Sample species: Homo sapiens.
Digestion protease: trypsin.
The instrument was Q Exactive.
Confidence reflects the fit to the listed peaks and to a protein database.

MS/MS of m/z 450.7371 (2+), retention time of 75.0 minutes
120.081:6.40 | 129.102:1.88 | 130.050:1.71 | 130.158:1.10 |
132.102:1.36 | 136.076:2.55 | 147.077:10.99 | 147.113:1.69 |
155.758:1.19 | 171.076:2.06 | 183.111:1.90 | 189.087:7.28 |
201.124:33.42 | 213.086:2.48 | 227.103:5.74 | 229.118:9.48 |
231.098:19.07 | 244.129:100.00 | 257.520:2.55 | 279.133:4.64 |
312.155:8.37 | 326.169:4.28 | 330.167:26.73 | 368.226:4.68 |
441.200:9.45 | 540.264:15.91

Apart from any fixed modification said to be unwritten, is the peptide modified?
No, none to report.

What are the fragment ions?
147.077 (y1) | 244.129 (y2) | 231.098 (b2) | 330.167 (b3) | 130.050 (y1-17) | 227.103 (y2-17) | 326.169 (y3-17) | 213.086 (b2-18) | 312.155 (b3-18) | 540.264 (b5-18) | 183.111 (internal-TV-18) | 201.124 (internal-TV) | 229.118 (internal-VE)

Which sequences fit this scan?
  ETVVEVPQ - 95%

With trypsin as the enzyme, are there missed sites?
Zero.

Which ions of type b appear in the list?
b2 and b3.